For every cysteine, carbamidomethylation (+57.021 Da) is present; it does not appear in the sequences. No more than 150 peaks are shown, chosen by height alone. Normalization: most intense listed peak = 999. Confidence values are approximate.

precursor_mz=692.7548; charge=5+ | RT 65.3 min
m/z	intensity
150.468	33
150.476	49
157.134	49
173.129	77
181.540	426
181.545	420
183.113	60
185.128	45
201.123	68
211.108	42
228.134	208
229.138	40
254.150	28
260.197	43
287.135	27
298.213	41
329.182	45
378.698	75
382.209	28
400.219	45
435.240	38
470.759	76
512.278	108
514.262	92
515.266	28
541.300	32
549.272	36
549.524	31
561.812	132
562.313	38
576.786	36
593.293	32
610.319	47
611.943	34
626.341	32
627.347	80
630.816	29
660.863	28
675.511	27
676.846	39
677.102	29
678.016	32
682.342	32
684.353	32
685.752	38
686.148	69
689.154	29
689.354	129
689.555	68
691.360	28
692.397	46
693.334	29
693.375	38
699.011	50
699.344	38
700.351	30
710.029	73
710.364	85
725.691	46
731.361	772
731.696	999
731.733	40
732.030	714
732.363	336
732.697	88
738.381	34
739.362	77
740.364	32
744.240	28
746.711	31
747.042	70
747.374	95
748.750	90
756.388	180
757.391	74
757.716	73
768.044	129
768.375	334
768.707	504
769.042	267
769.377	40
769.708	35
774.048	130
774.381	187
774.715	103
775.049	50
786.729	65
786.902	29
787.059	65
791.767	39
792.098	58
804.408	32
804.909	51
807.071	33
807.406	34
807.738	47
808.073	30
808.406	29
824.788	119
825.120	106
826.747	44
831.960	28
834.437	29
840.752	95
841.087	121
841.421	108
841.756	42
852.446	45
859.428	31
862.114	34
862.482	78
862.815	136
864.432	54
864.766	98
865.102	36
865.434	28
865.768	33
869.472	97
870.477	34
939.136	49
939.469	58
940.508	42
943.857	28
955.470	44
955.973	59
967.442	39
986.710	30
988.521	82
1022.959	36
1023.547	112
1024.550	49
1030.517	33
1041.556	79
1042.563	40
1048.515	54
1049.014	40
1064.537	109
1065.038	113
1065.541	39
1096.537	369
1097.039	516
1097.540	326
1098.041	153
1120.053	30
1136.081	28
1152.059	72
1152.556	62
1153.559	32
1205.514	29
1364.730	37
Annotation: int. LA-CO at 157.13, int. TV-CO at 173.13, int. TV-H2O at 183.11, int. LA at 185.13, int. TV at 201.12, b2-NH3 at 211.11, b2 at 228.13, b2 isotope at 229.14, y2 at 260.20, int. NAT at 287.14, int. TNI at 329.18, b4-H2O at 382.21, b4 at 400.22, b5 at 514.26, b5 isotope at 515.27, b6-NH3 at 610.32, b6 at 627.35, prec-H2O^5 at 689.15, prec-NH3^5 at 689.35, prec-NH3^5 isotope at 689.56, y17+++ at 699.01, y17+++ isotope at 699.34, y18+++ at 731.36, y18+++ isotope at 731.70, y18+++ 2nd isotope at 732.03, y18+++ 3rd isotope at 732.36, b7-H2O at 738.38, b7-NH3 at 739.36, b7-NH3 isotope at 740.36, b7 at 756.39, b7 isotope at 757.39, y19+++ at 774.05, y19+++ isotope at 774.38, y19+++ 2nd isotope at 774.72, y19+++ 3rd isotope at 775.05, y20+++ at 807.07, y20+++ isotope at 807.41, y20+++ 2nd isotope at 807.74, y20+++ 3rd isotope at 808.07, y21+++ at 840.75, y21+++ isotope at 841.09, y21+++ 2nd isotope at 841.42, y21+++ 3rd isotope at 841.76, b8-NH3 at 852.45, y22+++ at 864.43, y22+++ isotope at 864.77, y22+++ 2nd isotope at 865.10, y22+++ 3rd isotope at 865.43, b8 at 869.47, b8 isotope at 870.48, b9 at 940.51, y15++ at 955.47, y15++ isotope at 955.97, y8 at 988.52, b10-H2O at 1023.55, b10-H2O isotope at 1024.55, b10 at 1041.56, b10 isotope at 1042.56, b19++ at 1048.52, b19++ isotope at 1049.01, y18-CH4SO++ at 1064.54, y18-CH4SO++ isotope at 1065.04, y18-CH4SO++ 2nd isotope at 1065.54, y18++ at 1096.54, y18++ isotope at 1097.04, y18++ 2nd isotope at 1097.54, y18++ 3rd isotope at 1098.04, y19-NH3++ at 1152.06, y19-NH3++ isotope at 1152.56, y11 at 1364.73
Sequences that fit:
#1 LNATNIELATVQPGQNFHM[Oxidation]FTKEELEEVIK: 98%
Modifications: oxidation on M19
Chemical formula: C153H243N39O50S
Monoisotopic mass: 3458.7392 Da
Error: -0.4 ppm
Matched intensity: 60%
Bond coverage: 15 of 29
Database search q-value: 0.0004
Source protein: Proteasome subunit alpha type-5 (PSMA5, P28066)
Protein positions: 210-239
Taxon: Homo sapiens

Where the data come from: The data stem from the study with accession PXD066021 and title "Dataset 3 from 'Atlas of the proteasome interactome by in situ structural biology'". The sample was prepared from Homo sapiens. Sample conditions: strain: HCT116; material: cells; genotype: RPN11 biotin-TEV tagged knock-in; treatment: in situ SDA UV crosslinking. Digestion: trypsin. Mass spectrometer: Orbitrap Eclipse.